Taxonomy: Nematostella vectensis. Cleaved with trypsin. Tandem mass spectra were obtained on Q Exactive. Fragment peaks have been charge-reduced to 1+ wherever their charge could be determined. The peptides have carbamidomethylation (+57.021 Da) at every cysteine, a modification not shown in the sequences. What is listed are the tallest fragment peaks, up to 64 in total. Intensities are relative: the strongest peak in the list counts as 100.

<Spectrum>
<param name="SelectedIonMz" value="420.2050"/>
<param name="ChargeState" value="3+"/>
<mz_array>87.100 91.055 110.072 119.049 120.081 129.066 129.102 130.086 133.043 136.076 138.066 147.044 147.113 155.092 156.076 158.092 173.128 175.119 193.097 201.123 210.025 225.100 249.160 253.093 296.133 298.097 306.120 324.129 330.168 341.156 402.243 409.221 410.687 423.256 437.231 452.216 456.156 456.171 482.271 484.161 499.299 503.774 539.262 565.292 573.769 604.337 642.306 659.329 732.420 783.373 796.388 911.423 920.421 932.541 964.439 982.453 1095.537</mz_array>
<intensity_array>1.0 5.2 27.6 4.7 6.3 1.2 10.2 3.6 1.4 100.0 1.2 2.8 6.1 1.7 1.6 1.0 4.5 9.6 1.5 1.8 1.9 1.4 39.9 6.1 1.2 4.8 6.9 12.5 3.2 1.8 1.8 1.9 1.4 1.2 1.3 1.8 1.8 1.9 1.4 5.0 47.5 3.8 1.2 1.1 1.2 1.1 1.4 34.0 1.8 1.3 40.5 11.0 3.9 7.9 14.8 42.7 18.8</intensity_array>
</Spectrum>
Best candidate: YIADHCPNLR (prob. 0.99)
Molecular formula: C54H83N17O16S | Calculated mass: 1257.5924 Da | Error: +0.6 ppm | Bond coverage: 8 of 9 | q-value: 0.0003 | Source protein: RING-type E3 ubiquitin transferase (NEMVEDRAFT_v1g244505, A7SDG7) | Protein's organism: Nematostella vectensis | Precursor neutral mass: 1257.593 Da | Order taken from the database: N8-L9
Fragment ions:
| m/z | ion |
|---|---|
| 110.072 | H immonium |
| 133.043 | C(cam) immonium |
| 136.076 | Y immonium |
| 158.092 | y1-NH3 |
| 175.119 | y1 |
| 225.100 | internal DH-CO |
| 249.160 | a2 |
| 253.093 | internal DH |
| 298.097 | internal HC |
| 324.129 | internal ADH |
| 330.168 | y5++ |
| 402.243 | y3 |
| 482.271 | y4-NH3 |
| 484.161 | internal ADHC |
| 499.299 | y4 |
| 539.262 | y9-H2O++ |
| 642.306 | y5-NH3 |
| 659.329 | y5 |
| 796.388 | y6 |
| 911.423 | y7 |
| 964.439 | y8-H2O |
| 982.453 | y8 |
| 1095.537 | y9 |